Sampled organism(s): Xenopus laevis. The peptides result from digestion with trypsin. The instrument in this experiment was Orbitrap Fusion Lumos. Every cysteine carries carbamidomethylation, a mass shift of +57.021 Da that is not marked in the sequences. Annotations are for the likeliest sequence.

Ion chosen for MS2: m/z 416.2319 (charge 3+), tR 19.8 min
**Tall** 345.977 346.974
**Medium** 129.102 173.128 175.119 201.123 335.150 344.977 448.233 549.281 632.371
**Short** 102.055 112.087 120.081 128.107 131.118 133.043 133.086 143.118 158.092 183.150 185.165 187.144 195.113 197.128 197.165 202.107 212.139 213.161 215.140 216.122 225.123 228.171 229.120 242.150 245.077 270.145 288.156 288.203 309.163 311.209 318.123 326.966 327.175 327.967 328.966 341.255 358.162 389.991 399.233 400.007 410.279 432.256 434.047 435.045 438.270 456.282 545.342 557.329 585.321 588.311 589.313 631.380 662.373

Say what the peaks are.
Imm-E: 102.055
Imm-R-NH3: 112.087
Imm-C(cam): 133.043
y1-NH3: 158.092
y1: 175.119
b2: 228.171
y2-NH3: 318.123
y2: 335.150
b3: 341.255
int. LDE: 358.162
b4-H2O: 438.270
y3: 448.233
b4: 456.282
y4: 549.281
a5: 557.329
b5: 585.321

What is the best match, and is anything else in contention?
1. KVLDELTLCR (prob. 99%)

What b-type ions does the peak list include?
b2, b3, b4 and b5.

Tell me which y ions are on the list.
y1, y2, y3 and y4.